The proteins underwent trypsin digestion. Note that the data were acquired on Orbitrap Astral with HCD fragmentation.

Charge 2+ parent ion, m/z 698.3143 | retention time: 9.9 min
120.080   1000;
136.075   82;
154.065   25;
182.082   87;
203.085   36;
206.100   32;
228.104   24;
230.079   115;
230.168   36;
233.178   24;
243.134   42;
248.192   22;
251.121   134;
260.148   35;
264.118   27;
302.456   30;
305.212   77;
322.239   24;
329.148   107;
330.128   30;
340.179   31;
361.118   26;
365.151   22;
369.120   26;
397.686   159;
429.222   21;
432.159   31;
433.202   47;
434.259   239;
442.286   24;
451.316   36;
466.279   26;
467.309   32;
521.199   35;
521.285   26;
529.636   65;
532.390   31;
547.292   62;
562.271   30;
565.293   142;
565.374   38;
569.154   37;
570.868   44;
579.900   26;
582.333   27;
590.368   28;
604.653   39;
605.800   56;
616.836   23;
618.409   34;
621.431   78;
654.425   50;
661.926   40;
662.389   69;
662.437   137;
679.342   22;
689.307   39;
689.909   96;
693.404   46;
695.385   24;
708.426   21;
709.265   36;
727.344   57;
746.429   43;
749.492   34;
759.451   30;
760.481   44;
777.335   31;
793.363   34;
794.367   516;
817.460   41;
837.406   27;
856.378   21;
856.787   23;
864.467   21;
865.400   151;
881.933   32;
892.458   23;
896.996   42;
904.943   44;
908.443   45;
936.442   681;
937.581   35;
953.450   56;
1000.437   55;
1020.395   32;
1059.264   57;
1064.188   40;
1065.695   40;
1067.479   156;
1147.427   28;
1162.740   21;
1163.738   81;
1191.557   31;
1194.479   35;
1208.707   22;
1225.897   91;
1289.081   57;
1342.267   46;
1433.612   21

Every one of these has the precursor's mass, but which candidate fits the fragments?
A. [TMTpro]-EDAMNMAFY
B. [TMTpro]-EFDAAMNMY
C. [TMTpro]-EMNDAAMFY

Best fit: C

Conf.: firm, 99%
Annotation: {"182.082": "y1", "329.148": "y2", "434.259": "b1", "565.293": "b2", "679.342": "b3", "794.367": "b4", "865.400": "b5", "936.442": "b6", "1067.479": "b7", "547.292": "b2-H2O", "777.335": "b4-NH3", "837.406": "a5", "908.443": "a6", "689.307": "precursor-H2O++", "203.085": "int AM", "230.079": "int ND", "361.118": "int MND", "120.080": "immonium F", "136.075": "immonium Y", "305.212": "whole tag"}